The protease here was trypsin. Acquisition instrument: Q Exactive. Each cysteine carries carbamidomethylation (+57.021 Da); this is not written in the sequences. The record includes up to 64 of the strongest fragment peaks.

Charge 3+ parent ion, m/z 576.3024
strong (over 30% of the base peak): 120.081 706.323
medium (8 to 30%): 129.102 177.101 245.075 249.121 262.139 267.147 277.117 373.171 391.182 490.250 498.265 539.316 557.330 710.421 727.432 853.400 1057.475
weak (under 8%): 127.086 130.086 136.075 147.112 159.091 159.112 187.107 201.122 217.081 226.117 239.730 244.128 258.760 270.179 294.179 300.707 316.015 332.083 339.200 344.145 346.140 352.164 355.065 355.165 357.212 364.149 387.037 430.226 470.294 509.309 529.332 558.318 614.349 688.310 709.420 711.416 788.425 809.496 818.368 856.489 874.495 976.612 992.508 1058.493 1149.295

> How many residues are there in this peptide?
15 amino acid residues.

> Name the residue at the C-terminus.
Lysine [K].

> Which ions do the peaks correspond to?
ion	m/z
y1 +K	147.11
y2 +D	262.14
y3 +E	391.18
y4 +V	490.25
y6 +ES	706.32
y7 +F	853.40
y9 +GF	1057.48
b2 +DK	244.13
b3 +L	357.21
b5 +TV	557.33
b7 +IG	727.43
b8 +F	874.50
y1-H2O	129.10
y1-NH3	130.09
y3-H2O	373.17
y6-H2O	688.31
b2-H2O	226.12
b3-H2O	339.20
b5-H2O	539.32
b7-H2O	709.42
b8-H2O	856.49
a5	529.33
internal-SV-CO	159.11
internal-SV	187.11
internal-TV	201.12
internal-ES	217.08
internal-ED	245.08
internal-FE-CO	249.12
internal-VIG	270.18
internal-FE	277.12
internal-VED	344.15
internal-FES-H2O	346.14
internal-GFF	352.16
internal-FES	364.15
imm F	120.08

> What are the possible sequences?
DKLTVIGFFESVEDK
Estimated probability: 99%

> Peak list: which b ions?
b2, b3, b5, b7 and b8.